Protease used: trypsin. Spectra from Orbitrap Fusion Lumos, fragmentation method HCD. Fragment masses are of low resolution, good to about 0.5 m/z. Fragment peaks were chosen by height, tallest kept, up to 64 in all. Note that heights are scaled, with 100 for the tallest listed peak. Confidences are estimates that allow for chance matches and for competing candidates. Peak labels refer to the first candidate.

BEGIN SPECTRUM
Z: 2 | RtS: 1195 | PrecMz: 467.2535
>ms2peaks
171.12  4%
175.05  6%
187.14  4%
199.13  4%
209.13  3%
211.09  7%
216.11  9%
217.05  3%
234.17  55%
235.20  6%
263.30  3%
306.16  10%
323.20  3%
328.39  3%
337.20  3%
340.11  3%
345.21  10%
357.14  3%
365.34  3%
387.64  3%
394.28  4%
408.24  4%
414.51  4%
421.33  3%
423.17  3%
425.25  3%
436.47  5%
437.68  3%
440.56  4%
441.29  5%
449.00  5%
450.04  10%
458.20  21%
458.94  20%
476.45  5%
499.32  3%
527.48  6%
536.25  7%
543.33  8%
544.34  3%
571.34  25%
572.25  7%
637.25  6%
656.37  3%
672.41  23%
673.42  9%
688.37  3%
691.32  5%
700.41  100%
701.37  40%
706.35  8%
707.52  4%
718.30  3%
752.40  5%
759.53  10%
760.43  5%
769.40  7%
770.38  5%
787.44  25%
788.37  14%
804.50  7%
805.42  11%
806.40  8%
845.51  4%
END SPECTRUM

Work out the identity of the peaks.
211.09 = b2-NH3; 216.11 = y2-H2O; 234.17 = y2; 340.11 = b3-NH3; 345.21 = y3-H2O; 357.14 = b3; 441.29 = b4-NH3; 543.33 = a5; 571.34 = b5; 572.25 = b5 isotope; 672.41 = a6; 688.37 = y6-H2O; 700.41 = b6; 701.37 = b6 isotope; 706.35 = y6; 707.52 = y6 isotope; 769.40 = b7-H2O; 787.44 = b7; 788.37 = b7 isotope; 845.51 = y7-NH3

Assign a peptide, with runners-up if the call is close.
1. ARETLESK	99%

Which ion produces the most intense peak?
For m/z 700.41, the assignment is b6: the first 6 residues (ARETLE), charge 1+.

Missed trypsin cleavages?
1; cleavage was missed after R2.

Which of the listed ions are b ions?
b3, b5, b6 and b7.